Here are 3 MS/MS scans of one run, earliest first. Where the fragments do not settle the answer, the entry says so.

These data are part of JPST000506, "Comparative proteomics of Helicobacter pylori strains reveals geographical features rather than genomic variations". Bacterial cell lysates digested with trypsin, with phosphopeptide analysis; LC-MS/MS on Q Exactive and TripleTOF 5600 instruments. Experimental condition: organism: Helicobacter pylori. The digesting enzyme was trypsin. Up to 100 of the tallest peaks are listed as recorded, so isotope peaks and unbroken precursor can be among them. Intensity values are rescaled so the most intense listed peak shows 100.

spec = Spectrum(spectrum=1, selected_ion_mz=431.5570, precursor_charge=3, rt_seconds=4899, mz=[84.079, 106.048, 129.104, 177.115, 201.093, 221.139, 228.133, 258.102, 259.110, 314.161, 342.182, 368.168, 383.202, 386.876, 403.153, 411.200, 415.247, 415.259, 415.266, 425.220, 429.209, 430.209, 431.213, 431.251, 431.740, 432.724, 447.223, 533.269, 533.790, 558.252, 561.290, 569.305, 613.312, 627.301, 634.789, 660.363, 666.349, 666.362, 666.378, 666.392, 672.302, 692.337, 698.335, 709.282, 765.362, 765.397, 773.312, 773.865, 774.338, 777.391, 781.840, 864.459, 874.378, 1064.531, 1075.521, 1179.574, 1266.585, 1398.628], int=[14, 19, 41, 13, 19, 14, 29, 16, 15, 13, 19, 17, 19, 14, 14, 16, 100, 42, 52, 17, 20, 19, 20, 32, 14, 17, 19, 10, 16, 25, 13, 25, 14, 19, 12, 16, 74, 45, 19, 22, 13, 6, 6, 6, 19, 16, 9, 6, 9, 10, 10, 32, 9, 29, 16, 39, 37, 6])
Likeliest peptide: [Carbamidomethyl]-VANSPTPIGHDK
Match probability: 0.35
Identified fragments:
84.079 imm(K-NH3)
129.104 a1
228.133 b2
342.182 b3
411.200 b4-H2O
429.209 b4
533.269 y10^2+
569.305 y5
627.301 b6
666.362 y6
864.459 y8

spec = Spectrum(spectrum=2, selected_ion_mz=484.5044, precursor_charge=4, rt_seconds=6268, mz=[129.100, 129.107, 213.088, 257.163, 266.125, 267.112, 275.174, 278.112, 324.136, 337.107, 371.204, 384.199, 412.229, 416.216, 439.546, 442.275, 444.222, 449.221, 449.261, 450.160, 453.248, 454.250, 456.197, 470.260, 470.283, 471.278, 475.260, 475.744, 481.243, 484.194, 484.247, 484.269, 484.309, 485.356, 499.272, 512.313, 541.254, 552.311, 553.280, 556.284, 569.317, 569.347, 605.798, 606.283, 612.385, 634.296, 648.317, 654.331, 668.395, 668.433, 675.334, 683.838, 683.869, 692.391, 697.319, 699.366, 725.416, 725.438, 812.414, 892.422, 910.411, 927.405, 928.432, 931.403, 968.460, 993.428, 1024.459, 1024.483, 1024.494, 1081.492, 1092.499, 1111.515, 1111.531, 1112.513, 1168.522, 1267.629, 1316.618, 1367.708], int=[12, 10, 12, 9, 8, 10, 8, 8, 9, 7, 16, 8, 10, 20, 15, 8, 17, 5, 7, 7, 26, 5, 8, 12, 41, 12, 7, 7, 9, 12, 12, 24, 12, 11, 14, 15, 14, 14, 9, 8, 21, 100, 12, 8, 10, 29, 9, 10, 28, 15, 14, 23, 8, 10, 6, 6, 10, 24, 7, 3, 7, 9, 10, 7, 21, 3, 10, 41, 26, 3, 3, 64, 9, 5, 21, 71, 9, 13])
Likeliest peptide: [Carbamidomethyl]-KNAVVVGVSPDNAQSHQK
Match probability: 0.60
Alternative assignments: K[Carbamidomethyl]NAVVVGVSPDNAQSHQK, 0.05
Identified fragments, assuming the first:
257.163 y2-H2O
275.174 y2
371.204 b3
412.229 y3
453.248 b4-NH3
454.250 b4-NH3 13C
481.243 y4-H2O
499.272 y4
552.311 b5-NH3
569.347 b5
605.798 y11^2+
634.296 y12^2+
675.334 y13-NH3^2+
683.838 y13^2+
725.438 b7
812.414 y7
910.411 y8-NH3
1024.483 y9
1111.515 y10
1112.513 y10 13C
1267.629 y12

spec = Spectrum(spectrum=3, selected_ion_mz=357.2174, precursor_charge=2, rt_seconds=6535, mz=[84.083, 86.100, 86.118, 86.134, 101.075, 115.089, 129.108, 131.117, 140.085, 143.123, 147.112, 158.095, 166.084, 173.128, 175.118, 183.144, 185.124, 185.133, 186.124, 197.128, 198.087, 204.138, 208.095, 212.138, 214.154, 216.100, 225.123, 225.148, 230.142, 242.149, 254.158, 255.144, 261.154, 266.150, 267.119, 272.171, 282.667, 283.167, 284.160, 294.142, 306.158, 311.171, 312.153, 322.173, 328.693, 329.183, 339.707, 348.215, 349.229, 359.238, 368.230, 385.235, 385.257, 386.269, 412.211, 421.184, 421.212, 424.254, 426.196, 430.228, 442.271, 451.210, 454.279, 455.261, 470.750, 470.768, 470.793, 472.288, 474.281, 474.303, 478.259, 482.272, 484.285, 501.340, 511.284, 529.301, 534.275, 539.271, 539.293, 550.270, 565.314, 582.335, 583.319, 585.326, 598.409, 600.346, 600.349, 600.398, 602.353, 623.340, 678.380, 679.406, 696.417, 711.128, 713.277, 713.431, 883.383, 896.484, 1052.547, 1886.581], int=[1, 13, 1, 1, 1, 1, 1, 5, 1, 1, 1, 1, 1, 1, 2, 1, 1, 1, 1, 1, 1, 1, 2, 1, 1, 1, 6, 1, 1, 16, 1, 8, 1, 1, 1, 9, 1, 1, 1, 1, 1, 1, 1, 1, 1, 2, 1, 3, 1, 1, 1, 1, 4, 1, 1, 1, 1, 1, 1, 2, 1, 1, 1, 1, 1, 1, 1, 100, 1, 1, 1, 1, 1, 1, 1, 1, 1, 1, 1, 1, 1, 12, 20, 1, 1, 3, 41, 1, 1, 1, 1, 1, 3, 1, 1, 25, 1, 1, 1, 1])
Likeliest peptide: [Carbamidomethyl]-KPGGGLK
Match probability: 0.30
Identified fragments:
147.112 y1
186.124 b1
266.150 b2-NH3
284.160 b6^2+
348.215 parent-H2O^2+
511.284 y6-NH3
713.431 parent